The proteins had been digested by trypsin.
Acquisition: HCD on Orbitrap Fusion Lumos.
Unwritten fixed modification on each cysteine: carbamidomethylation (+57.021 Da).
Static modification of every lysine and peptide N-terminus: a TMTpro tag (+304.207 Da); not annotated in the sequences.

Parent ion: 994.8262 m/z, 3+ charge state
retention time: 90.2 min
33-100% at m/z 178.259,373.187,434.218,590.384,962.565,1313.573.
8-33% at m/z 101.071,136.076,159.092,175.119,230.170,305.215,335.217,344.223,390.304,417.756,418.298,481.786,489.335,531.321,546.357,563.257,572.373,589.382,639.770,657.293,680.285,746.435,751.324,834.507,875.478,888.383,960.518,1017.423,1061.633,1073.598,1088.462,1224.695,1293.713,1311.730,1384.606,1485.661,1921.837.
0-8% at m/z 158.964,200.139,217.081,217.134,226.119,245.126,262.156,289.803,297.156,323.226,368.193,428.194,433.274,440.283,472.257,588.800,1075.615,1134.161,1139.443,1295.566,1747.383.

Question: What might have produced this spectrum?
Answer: IATPFQVYSWTAPQAEHAMDCVR (99%)

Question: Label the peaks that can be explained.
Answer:
175.12	y1+
434.22	y3+
680.29	y5+
751.32	y6+
888.38	y7+
1017.42	y8+
1088.46	y9+
1313.57	y11+
657.29	y11++
1384.61	y12+
1485.66	y13+
1921.84	y16+
418.30	b1+
489.34	b2+
590.38	b3+
834.51	b5+
962.57	b6+
1061.63	b7+
1224.70	b8+
1311.73	b9+
1295.57	y11-H2O+
572.37	b3-H2O+
1293.71	b9-H2O+
390.30	a1+
217.13	internal PF-CO
226.12	internal PQ
245.13	internal PF
297.16	internal APQ
368.19	internal APQA
373.19	internal PFQ
472.26	internal PFQV
563.26	internal PQAEH
101.07	imm Q
136.08	imm Y
159.09	imm W
305.22	whole tag

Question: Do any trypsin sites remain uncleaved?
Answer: Missed sites: 0.

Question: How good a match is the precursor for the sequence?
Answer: The calculated m/z is 994.8236, so the error is +2.6 ppm.

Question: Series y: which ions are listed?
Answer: y1, y3, y5, y6, y7, y8, y9, y11, y12, y13 and y16.